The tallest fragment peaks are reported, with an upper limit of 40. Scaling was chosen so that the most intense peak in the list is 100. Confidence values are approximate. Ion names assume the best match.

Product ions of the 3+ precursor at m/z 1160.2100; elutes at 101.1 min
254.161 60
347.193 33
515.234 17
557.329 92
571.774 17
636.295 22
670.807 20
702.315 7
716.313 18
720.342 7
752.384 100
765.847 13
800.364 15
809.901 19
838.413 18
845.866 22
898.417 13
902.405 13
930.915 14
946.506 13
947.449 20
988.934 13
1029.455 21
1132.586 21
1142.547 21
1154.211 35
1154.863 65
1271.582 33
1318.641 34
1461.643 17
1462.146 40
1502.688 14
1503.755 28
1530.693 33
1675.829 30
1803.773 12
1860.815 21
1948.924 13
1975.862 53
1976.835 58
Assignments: 347.19: y3 +AEK, 557.33: y5 +PI, 946.51: y8 +TC[+57.0215]K, 1132.59: y9 +W, 1318.64: y11 +GE, 1503.76: y13 +GK, 752.38: y13²⁺, 809.90: y14²⁺ +N[+0.9840], 1675.83: y15 +G, 838.41: y15²⁺, 1948.92: y17 +C[+57.0215]L, 254.16: b2 +RP, 898.42: b8, 1029.46: b9 +M, 515.23: b9²⁺, 1142.55: b10 +L, 571.77: b10²⁺, 1271.58: b11 +E, 636.30: b11²⁺, 716.31: b12²⁺ +C[+57.0215], 1530.69: b13 +V, 765.85: b13²⁺, 845.87: b14²⁺ +C[+57.0215], 902.41: b15²⁺ +L, 1860.82: b16 +G, 930.92: b16²⁺, 1975.86: b17 +N[+0.9840], 1461.64: b25²⁺, 1502.69: a13, 1154.21: p-H2O³⁺, 1462.15: b25²⁺ 13C
Suggested sequence: RPHETGGYMLEC[+57.0215]VC[+57.0215]LGN[+0.9840]GKGEWTC[+57.0215]KPIAEK
Reliability: 99%
Molecular formula: C148H232N42O47S4 | Monoisotopic mass: 3477.5938 Da | Explained intensity: 80% | Backbone bonds with an ion: 16 of 29 | From protein: Fibronectin (FN1, P02751) | Neutral mass: 3477.608 Da | Order taken from the database: R1-P2, H3-Y8, G18-K19, G20-E21, T23-K25, P26-I27, A28-K30

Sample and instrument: The origin of the sample is Homo sapiens. Recorded for this sample: material: saphenous vein tissue; clinical group: normal saphenous vein; extract: 4 M guanidine hydrochloride extract. The proteins had been digested by trypsin. Fragmentation was carried out by HCD.